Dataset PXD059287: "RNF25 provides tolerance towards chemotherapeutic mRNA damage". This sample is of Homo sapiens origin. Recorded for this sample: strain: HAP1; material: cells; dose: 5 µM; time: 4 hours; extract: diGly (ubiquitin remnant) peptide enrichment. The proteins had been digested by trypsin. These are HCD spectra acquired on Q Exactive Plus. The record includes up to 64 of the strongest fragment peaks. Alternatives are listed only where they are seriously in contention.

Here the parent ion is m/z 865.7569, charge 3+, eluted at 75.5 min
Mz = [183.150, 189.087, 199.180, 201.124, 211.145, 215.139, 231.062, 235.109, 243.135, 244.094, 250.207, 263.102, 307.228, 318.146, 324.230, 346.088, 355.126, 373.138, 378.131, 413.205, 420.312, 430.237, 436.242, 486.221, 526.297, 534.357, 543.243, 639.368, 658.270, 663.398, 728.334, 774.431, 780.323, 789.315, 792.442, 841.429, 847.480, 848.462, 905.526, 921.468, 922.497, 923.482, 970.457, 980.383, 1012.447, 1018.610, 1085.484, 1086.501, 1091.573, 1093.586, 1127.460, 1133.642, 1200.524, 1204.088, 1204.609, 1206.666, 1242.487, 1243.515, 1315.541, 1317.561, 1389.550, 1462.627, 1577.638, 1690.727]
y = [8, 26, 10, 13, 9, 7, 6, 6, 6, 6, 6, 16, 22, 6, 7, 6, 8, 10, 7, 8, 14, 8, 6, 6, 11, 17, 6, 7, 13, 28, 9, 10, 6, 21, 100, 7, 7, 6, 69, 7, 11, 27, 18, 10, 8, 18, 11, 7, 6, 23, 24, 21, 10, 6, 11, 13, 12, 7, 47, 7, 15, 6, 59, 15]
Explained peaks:
b2	189.09
internal LE-CO	215.14
internal DD	231.06
internal SF	235.11
internal LE	243.14
internal EN	244.09
y2	250.21
internal FD	263.10
y3	307.23
b3-H2O	318.15
internal DDD	346.09
internal EEN-H2O	355.13
internal EEN	373.14
internal FDD	378.13
y4	420.31
internal IEEN	486.22
y5	534.36
b9²⁺	543.24
b11²⁺	658.27
y6	663.40
b6	728.33
y7-H2O	774.43
b13-H2O²⁺	780.32
b13²⁺	789.32
y7	792.44
b7	841.43
y8	905.53
b8	970.46
y9	1018.61
b9	1085.48
y10	1133.64
b10	1200.52
y20²⁺	1204.09
b11	1315.54
b12	1462.63
b13	1577.64
b14	1690.73
Best match: TSFDDR[Label:13C(6)]LEDDDFDLIEENLGVK[Label:2H(4)] [strong, 90%]
Modified residues: a heavy SILAC label on R6 and a SILAC label on K22
Chemical formula: C105[13C]6H165[2H]4N27O44
Calculated monoisotopic mass: 2594.2269 Da
Precursor mass error: +8.5 ppm
Protein: Transcription elongation factor SPT6 (SUPT6H, Q7KZ85)
Species: Homo sapiens
Observed mass: 2594.249 Da